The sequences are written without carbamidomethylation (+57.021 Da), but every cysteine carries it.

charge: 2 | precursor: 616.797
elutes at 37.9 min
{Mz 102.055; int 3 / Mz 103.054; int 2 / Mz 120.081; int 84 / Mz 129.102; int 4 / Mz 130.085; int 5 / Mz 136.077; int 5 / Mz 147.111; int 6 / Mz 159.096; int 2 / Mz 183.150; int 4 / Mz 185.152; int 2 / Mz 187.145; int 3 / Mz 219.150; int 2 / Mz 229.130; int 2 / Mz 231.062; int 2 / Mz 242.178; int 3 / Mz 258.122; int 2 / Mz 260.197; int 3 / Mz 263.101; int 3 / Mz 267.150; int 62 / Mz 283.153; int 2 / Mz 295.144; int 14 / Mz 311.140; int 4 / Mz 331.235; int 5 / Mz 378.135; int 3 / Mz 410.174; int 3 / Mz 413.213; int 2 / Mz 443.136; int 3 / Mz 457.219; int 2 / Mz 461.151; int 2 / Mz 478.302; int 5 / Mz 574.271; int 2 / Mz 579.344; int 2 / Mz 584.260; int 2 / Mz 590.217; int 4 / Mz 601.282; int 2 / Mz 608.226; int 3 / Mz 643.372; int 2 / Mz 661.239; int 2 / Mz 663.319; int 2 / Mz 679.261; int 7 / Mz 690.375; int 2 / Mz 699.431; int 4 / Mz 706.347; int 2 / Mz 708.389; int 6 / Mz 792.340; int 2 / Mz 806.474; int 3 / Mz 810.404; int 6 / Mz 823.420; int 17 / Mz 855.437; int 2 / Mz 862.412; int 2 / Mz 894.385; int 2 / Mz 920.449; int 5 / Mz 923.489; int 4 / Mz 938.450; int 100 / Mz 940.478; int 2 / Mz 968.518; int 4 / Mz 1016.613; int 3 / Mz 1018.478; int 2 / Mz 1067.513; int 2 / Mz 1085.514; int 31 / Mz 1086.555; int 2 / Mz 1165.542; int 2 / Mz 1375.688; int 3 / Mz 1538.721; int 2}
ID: FFDDETFALK
Match probability: 0.99
Not ruled out: nothing close
Mods: none
Share of listed intensity explained: 75%
Protein match: Peptidyl-prolyl cis-trans isomerase (A0A1Z5L8Q4)
Protein positions: 109-118
Protein's organism: Ornithodoros moubata
Precursor neutral mass: 1231.579 Da
Fragment annotation: 102.055 is immonium E, 120.081 is immonium F, 129.102 is y1-H2O+, 130.085 is y1-NH3+, 147.111 is y1+, 231.062 is internal DD, 260.197 is y2+, 263.101 is internal FD, 267.150 is a2+, 295.144 is b2+, 331.235 is y3+, 410.174 is b3+, 461.151 is internal DDET, 478.302 is y4+, 579.344 is y5+, 690.375 is y6-H2O+, 708.389 is y6+, 823.420 is y7+, 920.449 is y8-H2O+, 938.450 is y8+, 1067.513 is y9-H2O+, 1085.514 is y9+

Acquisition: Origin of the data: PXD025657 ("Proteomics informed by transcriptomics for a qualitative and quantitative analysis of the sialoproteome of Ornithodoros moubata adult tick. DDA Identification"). Source species: Ornithodoros moubata. Recorded for this sample: material: saliva; time: adult. The proteins had been digested by trypsin. Analysis was carried out on TripleTOF 6600.